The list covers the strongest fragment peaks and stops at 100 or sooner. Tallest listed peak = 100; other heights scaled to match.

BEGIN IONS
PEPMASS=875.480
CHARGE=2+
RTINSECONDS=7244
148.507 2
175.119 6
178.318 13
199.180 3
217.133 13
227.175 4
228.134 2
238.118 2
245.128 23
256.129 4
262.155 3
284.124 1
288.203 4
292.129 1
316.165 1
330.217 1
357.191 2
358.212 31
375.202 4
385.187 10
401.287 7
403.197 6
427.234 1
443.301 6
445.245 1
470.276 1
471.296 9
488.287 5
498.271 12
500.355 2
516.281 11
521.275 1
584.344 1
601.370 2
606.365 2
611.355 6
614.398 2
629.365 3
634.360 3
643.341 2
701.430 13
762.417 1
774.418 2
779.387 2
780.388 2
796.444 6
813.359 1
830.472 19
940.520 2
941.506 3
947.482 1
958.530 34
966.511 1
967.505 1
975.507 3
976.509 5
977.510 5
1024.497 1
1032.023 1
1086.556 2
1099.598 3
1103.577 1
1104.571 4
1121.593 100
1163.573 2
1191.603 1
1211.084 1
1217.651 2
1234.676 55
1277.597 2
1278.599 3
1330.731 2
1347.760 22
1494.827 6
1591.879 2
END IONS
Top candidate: SAPFLIYQESNVIIR
Chance of being right: 0.99
Competing matches: nothing close
Chemical formula: C81H128N20O23
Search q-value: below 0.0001
Residues the ladder does not order: S1-A2
Peak assignments: 1121.59 y9; 1234.68 y10; 958.53 y8; 358.21 internal PFL; 245.13 internal PF; 1347.76 y11; 830.47 y7; 701.43 y6; 217.13 internal PF-CO; 498.27 b5-H2O; 516.28 b5; 385.19 b4-H2O; 471.30 internal PFLI; 401.29 y3; 175.12 y1; 796.44 y13^2+; 1494.83 y12; 403.20 b4; 611.36 b6-H2O; 488.29 a5; 1104.57 y9-NH3; 288.20 y2; 375.20 a4; 227.18 internal LI; 256.13 b3; 629.37 b6; 941.51 y8-NH3; 634.36 internal PFLIY; 199.18 internal LI-CO; 1591.88 y13; 614.40 y5; 1217.65 y10-NH3; 238.12 b3-H2O; 940.52 y8-H2O; 774.42 b7-H2O; 500.36 y4; 601.37 a6; 228.13 a3; 1330.73 y11-NH3; 292.13 internal YQ; 316.17 internal APF; 1103.58 y9-H2O; 762.42 internal PFLIYQ

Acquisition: The study asks whether a non-polymerizing form of uromodulin that keeps the external hydrophobic patch (THP+EHP) exists in urine and serum. Uromodulin was immunoprecipitated from human urine (after removing polymerizing THP) or from serum and digested with trypsin or chymotrypsin to map its C terminus by LC-MS/MS with different fragmentation modes. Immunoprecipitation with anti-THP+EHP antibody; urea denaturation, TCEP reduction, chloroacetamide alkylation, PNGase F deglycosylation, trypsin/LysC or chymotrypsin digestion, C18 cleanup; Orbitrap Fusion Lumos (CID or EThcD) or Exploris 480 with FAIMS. Protease: trypsin. Fragmentation was carried out by HCD.